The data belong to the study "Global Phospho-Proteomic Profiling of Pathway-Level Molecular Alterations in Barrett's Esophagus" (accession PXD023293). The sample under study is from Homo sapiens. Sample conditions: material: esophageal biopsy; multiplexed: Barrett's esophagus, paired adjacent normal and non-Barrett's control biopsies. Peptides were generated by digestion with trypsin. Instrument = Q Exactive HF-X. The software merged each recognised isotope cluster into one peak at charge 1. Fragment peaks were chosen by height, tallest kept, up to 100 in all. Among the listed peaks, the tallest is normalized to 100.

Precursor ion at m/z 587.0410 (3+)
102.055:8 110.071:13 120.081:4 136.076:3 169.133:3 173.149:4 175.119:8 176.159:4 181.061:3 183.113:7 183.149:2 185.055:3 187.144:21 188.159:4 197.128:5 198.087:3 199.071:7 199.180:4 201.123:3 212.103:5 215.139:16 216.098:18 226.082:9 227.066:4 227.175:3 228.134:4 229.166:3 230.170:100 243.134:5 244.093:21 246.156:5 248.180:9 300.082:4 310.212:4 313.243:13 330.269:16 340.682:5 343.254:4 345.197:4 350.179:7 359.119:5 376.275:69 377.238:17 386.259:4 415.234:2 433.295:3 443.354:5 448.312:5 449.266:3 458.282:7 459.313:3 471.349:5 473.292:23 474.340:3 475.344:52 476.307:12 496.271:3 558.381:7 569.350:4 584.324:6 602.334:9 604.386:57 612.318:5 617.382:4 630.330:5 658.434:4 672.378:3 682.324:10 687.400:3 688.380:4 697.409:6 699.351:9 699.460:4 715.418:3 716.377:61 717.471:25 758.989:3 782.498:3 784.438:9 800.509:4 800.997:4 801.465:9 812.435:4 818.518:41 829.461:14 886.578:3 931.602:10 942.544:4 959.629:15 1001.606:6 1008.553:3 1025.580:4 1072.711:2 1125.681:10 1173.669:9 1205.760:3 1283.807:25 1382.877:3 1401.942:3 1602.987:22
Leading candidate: [TMT6plex]-FVPNLPK[TMT6plex]EK[TMT6plex]
Probability: 0.98
Calculated mass: 1758.1012 Da
Precursor mass error: -0.0 ppm
Protein: Dipeptidyl peptidase 3 (DPP3, Q9NY33)
Protein positions: 114-122
Observed mass: 1758.101 Da
Residues the ladder does not order: P3-N4, P6-E8
Annotation:
cleaved tag: 230.170
y1: 376.275
y7: 1283.807
b1: 377.238
y4: 959.629
b2: 476.307
imm. E: 102.055
a2: 448.312
imm. F: 120.081
b4: 687.400
y8: 1382.877
y5: 1072.711